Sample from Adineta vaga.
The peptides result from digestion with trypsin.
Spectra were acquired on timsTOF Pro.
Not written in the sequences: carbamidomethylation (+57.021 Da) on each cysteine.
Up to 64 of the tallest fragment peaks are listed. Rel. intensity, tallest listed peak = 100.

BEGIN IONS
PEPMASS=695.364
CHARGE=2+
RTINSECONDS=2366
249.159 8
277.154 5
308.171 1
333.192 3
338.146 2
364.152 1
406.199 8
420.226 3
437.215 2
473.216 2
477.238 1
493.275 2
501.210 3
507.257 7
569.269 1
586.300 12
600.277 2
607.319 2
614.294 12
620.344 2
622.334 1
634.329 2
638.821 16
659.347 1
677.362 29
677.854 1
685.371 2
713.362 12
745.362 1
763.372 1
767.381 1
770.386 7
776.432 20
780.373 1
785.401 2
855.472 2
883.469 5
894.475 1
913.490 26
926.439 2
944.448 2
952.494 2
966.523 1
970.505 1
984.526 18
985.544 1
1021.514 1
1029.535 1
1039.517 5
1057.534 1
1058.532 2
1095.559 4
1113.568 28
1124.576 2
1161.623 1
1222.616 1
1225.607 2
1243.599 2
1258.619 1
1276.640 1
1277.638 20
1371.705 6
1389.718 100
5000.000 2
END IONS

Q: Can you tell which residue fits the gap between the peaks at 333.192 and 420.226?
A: The peaks are 87.034 apart, matching serine (S) with residue mass 87.032.

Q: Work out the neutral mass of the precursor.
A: M = (m/z − 1.00728) × 2 = 1388.713 Da.

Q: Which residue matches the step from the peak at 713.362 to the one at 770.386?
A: The match is glycine (G): gap 57.024, residue mass 57.021.

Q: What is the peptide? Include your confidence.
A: IYEAHVGISSWK
Estimated confidence: secure
Close rivals: nothing close

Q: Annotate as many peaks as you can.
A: 333.19 (y2 +WK), 420.23 (y3 +S), 507.26 (y4 +S), 620.34 (y5 +I), 677.36 (y6 +G), 776.43 (y7 +V), 913.49 (y8 +H), 984.53 (y9 +A), 1113.57 (y10 +E), 1276.64 (y11 +Y), 638.82 (y11(2+)), 277.15 (b2 +IY), 406.20 (b3 +E), 477.24 (b4 +A), 614.29 (b5 +H), 713.36 (b6 +V), 770.39 (b7 +G), 883.47 (b8 +I), 970.51 (b9 +S), 1057.53 (b10 +S), 1243.60 (b11 +W), 659.35 (y6-H2O), 966.52 (y9-H2O), 1095.56 (y10-H2O), 1258.62 (y11-H2O), 952.49 (b9-H2O), 1039.52 (b10-H2O), 1225.61 (b11-H2O), 249.16 (a2), 586.30 (a5), 685.37 (a6), 855.47 (a8), 1029.54 (a10), 1389.72 (precursor), 308.17 (internal-AHV), 338.15 (internal-EAH), 364.15 (internal-YEA), 437.22 (internal-EAHV), 501.21 (internal-YEAH), 1058.53 (b10 isotope)

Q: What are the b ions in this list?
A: b2, b3, b4, b5, b6, b7, b8, b9, b10 and b11.

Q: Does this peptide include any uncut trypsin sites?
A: It has none.